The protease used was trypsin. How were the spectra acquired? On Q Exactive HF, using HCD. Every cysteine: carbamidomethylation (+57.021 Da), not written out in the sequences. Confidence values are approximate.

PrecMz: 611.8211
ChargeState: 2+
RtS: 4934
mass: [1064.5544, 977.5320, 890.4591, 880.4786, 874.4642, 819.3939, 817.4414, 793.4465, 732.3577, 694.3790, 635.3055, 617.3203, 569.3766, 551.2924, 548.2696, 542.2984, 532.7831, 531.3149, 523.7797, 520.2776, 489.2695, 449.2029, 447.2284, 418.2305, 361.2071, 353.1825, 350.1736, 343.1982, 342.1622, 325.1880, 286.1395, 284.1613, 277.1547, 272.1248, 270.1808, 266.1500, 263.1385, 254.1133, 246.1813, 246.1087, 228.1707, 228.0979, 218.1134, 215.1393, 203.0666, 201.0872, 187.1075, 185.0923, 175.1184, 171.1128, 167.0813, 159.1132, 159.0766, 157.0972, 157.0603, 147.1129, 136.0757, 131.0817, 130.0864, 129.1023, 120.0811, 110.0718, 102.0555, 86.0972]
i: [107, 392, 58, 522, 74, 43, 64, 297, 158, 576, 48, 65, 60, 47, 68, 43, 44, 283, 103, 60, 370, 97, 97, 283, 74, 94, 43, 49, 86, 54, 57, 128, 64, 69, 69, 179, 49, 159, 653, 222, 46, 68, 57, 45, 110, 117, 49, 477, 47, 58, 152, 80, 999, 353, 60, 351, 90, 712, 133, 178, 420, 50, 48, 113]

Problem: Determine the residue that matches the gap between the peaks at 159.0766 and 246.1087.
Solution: It works out to 87.0321, which fits serine (S) (residue mass 87.0320).

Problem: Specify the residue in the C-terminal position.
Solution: Lysine (K).

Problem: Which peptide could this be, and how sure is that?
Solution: SASPSVYLGDVK
Certainty: 0.99

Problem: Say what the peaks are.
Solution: 86.0972 imm(L/I), 129.1023 y1-H2O, 130.0864 y1-NH3, 131.0817 a2, 136.0757 imm(Y), 147.1129 y1, 157.0972 internal SP-CO, 159.0766 b2, 159.1132 internal SV-CO, 167.0813 internal SP-H2O, 171.1128 internal LG, 185.0923 internal SP, 187.1075 internal SV, 218.1134 a3, 228.0979 b3-H2O, 228.1707 y2-H2O, 246.1087 b3, 246.1813 y2, 254.1133 internal SPS-H2O, 263.1385 internal VY, 266.1500 internal PSV-H2O, 272.1248 internal SPS, 277.1547 internal YL, 284.1613 internal PSV, 286.1395 internal LGD, 343.1982 y3-H2O, 350.1736 internal SVY, 361.2071 y3, 418.2305 y4, 449.2029 internal YLGD, 489.2695 y9^2+, 523.7797 y10-H2O^2+, 531.3149 y5, 532.7831 y10^2+, 694.3790 y6, 793.4465 y7, 880.4786 y8, 977.5320 y9, 1064.5544 y10

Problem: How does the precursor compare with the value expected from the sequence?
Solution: With a calculated m/z of 611.8193, the error comes to +2.9 ppm.

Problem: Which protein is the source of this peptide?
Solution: SCP2 domain-containing protein (dhs-28, Q21481, Caenorhabditis elegans), residues 366 to 377.